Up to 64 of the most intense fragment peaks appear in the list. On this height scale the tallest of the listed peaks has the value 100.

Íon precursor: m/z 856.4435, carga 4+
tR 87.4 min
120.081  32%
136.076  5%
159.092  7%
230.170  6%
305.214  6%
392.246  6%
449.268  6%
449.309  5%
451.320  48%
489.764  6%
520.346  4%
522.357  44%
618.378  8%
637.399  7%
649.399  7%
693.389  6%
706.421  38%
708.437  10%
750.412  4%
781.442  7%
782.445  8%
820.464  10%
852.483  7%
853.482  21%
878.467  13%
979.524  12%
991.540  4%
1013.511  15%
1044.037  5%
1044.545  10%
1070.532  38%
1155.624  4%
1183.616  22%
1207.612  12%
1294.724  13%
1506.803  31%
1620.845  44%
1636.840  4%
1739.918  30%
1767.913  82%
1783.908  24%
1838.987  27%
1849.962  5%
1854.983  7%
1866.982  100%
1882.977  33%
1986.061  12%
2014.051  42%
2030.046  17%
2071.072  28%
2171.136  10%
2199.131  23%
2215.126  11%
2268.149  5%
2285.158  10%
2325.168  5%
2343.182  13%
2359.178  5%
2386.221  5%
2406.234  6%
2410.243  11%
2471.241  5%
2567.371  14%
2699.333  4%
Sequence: no reliable match

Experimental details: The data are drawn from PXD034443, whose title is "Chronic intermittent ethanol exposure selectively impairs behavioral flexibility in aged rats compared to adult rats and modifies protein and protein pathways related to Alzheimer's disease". Species of origin: Rattus norvegicus. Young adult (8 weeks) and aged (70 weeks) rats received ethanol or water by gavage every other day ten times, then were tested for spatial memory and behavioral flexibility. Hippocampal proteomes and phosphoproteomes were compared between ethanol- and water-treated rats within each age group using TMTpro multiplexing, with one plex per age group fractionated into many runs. Sample details: material: hippocampus; time: aged (70 weeks old at start); tmt mix: ethanol gavage and water gavage rats; fraction: 22. Digestion was done with trypsin. Acquisition instrument: Q Exactive HF.